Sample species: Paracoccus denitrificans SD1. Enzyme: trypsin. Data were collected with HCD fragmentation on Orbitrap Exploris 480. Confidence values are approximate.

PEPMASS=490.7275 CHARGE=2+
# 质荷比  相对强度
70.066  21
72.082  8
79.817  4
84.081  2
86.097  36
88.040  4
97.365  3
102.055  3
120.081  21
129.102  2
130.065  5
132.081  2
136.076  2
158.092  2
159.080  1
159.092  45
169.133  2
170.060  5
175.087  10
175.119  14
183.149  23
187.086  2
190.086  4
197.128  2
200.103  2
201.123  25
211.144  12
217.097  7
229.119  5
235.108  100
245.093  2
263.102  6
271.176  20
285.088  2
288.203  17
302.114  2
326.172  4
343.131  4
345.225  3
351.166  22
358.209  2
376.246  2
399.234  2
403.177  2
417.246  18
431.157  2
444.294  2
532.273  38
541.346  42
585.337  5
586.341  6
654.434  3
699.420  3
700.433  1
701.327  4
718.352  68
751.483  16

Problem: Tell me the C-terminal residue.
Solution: Residue: arginine (R).

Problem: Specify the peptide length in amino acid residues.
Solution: Residues: 7.

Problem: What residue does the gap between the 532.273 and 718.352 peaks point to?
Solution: Observed difference: 186.079. Matching residue: tryptophan (W). Residue mass: 186.079.

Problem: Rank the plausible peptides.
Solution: DFWDELR (prob. 99%)

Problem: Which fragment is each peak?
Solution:
175.119	y(1)
288.203	y(2)
417.246	y(3)
532.273	y(4)
718.352	y(5)
263.102	b(2)
158.092	y(1)-NH3
271.176	y(2)-NH3
399.234	y(3)-H2O
701.327	y(5)-NH3
351.166	y(5)-NH3++
245.093	b(2)-H2O
88.040	a(1)
235.108	a(2)
302.114	int. WD
431.157	int. WDE
86.097	immonium L/I
102.055	immonium E
120.081	immonium F
159.092	immonium W
Probably co-isolated: DLPLPVIGR (2+), giving b(2) 229.119, b(3) 326.172, y(3) 345.225, y(4) 444.294, y(5) 541.346, y(6) 654.434, y(7) 751.483